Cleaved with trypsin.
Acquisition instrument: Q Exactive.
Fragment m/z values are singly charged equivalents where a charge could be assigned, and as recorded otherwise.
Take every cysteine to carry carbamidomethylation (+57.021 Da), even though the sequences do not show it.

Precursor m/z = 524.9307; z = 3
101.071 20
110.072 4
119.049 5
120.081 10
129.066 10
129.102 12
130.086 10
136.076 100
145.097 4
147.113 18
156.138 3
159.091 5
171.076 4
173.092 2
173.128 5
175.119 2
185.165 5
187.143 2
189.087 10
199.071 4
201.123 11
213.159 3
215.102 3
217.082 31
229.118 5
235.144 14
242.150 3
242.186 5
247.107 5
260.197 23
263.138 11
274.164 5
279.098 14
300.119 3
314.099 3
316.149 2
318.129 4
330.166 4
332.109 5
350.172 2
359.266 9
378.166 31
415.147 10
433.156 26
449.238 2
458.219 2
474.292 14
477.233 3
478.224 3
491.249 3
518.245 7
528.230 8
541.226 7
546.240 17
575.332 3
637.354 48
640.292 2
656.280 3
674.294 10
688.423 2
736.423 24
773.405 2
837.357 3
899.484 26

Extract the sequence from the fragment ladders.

For the precursor at m/z 524.9307 in charge state 3+, the neutral mass is 1571.770 Da.

The y series is read from the C-terminus and starts from water plus a proton (19.018):
y1 147.113: +128.095 = K
y2 260.197: +113.084 = L/I
y3 359.266: +99.069 = V
y4 474.292: +115.026 = D
y5 637.354: +163.062 = Y
y6 736.423: +99.069 = V
y7 899.484: +163.061 = Y
From the final y ion to the full peptide (MH+): 673.29 = an unread stretch

Take a proton (1.007) as the start and read the b series from the N-terminus:
b2 217.082: +216.075 = possibly D + T, or E + S (order not shown)
b3 318.129: +101.047 = T
b4 433.156: +115.027 = D
b5 546.240: +113.084 = L/I
b6 674.294: +128.054 = Q
b7 837.357: +163.063 = Y

Together the steps give [216.075 Da]TDLQYVYDVLK, with each open stretch written as its mass. L is written for L/I.

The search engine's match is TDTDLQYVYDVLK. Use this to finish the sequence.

Gap 216.075 -> TD (216.075)
The whole peptide comes to 1571.772 Da, against 1571.770 measured.

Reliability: 0.99
Peak annotations:
immonium Q	101.071
y1-H2O	129.102
y1-NH3	130.086
immonium Y	136.076
y1	147.113
int VL-CO	185.165
a2	189.087
b2-H2O	199.071
int DL-CO	201.123
int VL	213.159
int DV	215.102
b2	217.082
int DL	229.118
int YV-CO	235.144
int LQ	242.150
y2-H2O	242.186
y2	260.197
int YV	263.138
int YD	279.098
b3-H2O	300.119
int DTD-H2O	314.099
b3	318.129
int TDL	330.166
int DTD	332.109
y3	359.266
int VYD	378.166
b4-H2O	415.147
b4	433.156
y4	474.292
int VYDV	477.233
y12 3+	491.249
a5	518.245
b5-H2O	528.230
int YVYD	541.226
b5	546.240
y5	637.354
b6	674.294
y6	736.423
b7	837.357
y7	899.484